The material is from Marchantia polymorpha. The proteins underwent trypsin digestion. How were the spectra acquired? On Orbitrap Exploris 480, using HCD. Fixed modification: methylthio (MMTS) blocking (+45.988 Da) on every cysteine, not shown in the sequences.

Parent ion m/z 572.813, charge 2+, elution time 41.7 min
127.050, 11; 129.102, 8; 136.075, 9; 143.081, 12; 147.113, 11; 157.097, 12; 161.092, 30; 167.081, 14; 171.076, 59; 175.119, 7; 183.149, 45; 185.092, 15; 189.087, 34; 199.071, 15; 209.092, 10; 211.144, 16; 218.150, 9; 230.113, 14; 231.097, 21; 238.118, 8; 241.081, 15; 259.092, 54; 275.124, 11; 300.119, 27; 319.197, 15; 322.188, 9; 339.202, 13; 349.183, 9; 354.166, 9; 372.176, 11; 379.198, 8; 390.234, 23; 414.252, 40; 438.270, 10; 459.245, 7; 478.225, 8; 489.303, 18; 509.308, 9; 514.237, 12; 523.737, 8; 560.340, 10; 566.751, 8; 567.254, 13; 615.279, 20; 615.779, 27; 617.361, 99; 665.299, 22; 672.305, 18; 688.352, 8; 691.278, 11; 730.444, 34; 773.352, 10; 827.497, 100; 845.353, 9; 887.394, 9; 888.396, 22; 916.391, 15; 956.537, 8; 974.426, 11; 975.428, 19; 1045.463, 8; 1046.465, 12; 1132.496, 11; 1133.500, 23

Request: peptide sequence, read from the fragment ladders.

Precursor m/z = 572.813, charge = 2+, neutral mass = 1143.611 Da.

y series from the C-terminal end, starting value H2O + H+ (19.018):
y1 147.113: +128.095 = K
y2 218.150: +71.037 = A
y3 319.197: +101.047 = T
y4 390.234: +71.037 = A
y5 489.303: +99.069 = V
y6 560.340: +71.037 = A
y7 617.361: +57.021 = G
y8 730.444: +113.083 = L/I
y9 827.497: +97.053 = P
y10 956.537: +129.040 = E
Between the last y ion and the whole peptide (MH+): 188.08 = a gap consistent with G + M, or S + T

From these steps alone: <gap 188.08>EPLGAVATAK. L = Leu or Ile.

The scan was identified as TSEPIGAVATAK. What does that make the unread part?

The gap of 188.08 is TS, calculated 188.080.
Total: 1143.614 Da calculated, 1143.611 Da from the precursor.

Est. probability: 0.99
Peak assignments: 129.102 y1-H2O+, 147.113 y1+, 161.092 a2+, 171.076 b2-H2O+, 183.149 int. PI-CO, 189.087 b2+, 211.144 int. PI, 218.150 y2+, 300.119 b3-H2O+, 319.197 y3+, 339.202 int. PIGA, 390.234 y4+, 414.252 y9++, 438.270 int. PIGAV, 489.303 y5+, 509.308 int. PIGAVA, 560.340 y6+, 617.361 y7+, 730.444 y8+, 827.497 y9+, 956.537 y10+
Looks chimeric with: EELLPSASNTGHESSR, 3+, precursor 571.94. Ions: 175.119 y1+, 259.092 b2+, 349.183 y3+, 372.176 b3+, 478.225 y4+, 615.279 y5+, 672.305 y6+, 773.352 y7+, 887.394 y8+, 974.426 y9+, 1045.463 y10+, 1132.496 y11+